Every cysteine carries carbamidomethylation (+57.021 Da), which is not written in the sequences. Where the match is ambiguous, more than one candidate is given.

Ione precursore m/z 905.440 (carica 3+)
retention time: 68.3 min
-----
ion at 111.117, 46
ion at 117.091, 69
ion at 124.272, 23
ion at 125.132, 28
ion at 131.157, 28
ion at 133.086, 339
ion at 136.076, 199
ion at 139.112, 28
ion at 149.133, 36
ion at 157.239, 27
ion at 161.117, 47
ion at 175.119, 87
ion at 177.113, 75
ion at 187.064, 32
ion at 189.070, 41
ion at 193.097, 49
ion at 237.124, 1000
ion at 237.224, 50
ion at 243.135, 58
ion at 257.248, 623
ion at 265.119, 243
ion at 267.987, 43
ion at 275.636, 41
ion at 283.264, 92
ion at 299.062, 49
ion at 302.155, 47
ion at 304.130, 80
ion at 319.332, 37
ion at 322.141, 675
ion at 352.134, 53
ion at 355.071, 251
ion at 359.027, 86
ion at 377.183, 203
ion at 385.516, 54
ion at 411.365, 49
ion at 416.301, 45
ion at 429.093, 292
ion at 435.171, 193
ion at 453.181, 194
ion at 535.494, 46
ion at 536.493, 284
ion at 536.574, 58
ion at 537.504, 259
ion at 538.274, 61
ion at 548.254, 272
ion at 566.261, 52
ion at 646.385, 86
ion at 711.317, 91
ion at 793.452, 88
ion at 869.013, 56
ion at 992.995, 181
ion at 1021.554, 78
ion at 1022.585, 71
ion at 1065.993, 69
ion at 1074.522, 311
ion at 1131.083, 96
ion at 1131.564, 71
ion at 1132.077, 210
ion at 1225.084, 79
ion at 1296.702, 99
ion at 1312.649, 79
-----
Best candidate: TYGMLYMQNSEVFQDLFTELKR via the M+1 peak, high
Bonds covered: 11 of 21
Protein: Glypican-6 (GPC6, Q9Y625)
Residues: 127-148
Residues whose order the peaks leave open: T1-Y2, M7-V12, F13-Q14, D15-L16, T18-E19, L20-K21
Peak annotations:
-----
ion at 111.117, 46 unassigned
ion at 117.091, 69 unassigned
ion at 124.272, 23 unassigned
ion at 125.132, 28 unassigned
ion at 131.157, 28 unassigned
ion at 133.086, 339 unassigned
ion at 136.076, 199 immonium Y
ion at 139.112, 28 unassigned
ion at 149.133, 36 unassigned
ion at 157.239, 27 unassigned
ion at 161.117, 47 unassigned
ion at 175.119, 87 y1
ion at 177.113, 75 unassigned
ion at 187.064, 32 unassigned
ion at 189.070, 41 int(GM)
ion at 193.097, 49 unassigned
ion at 237.124, 1000 a2
ion at 237.224, 50 unassigned
ion at 243.135, 58 int(EL)
ion at 257.248, 623 unassigned
ion at 265.119, 243 b2
ion at 267.987, 43 unassigned
ion at 275.636, 41 unassigned
ion at 283.264, 92 unassigned
ion at 299.062, 49 unassigned
ion at 302.155, 47 int(GML)
ion at 304.130, 80 b3-H2O
ion at 319.332, 37 unassigned
ion at 322.141, 675 b3
ion at 352.134, 53 int(YGM)
ion at 355.071, 251 unassigned
ion at 359.027, 86 unassigned
ion at 377.183, 203 unassigned
ion at 385.516, 54 unassigned
ion at 411.365, 49 unassigned
ion at 416.301, 45 y3
ion at 429.093, 292 unassigned
ion at 435.171, 193 b4-H2O
ion at 453.181, 194 b4
ion at 535.494, 46 unassigned
ion at 536.493, 284 unassigned
ion at 536.574, 58 unassigned
ion at 537.504, 259 unassigned
ion at 538.274, 61 a5
ion at 548.254, 272 b5-H2O
ion at 566.261, 52 b5
ion at 646.385, 86 y5
ion at 711.317, 91 b6-H2O
ion at 793.452, 88 y6
ion at 869.013, 56 unassigned
ion at 992.995, 181 y16²⁺
ion at 1021.554, 78 y8
ion at 1022.585, 71 unassigned
ion at 1065.993, 69 y17-NH3²⁺
ion at 1074.522, 311 y17²⁺
ion at 1131.083, 96 y18²⁺
ion at 1131.564, 71 unassigned
ion at 1132.077, 210 unassigned
ion at 1225.084, 79 y20²⁺
ion at 1296.702, 99 y10
ion at 1312.649, 79 unassigned
-----

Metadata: Source species: Homo sapiens. For digestion, trypsin was used. Fragmentation was carried out by HCD.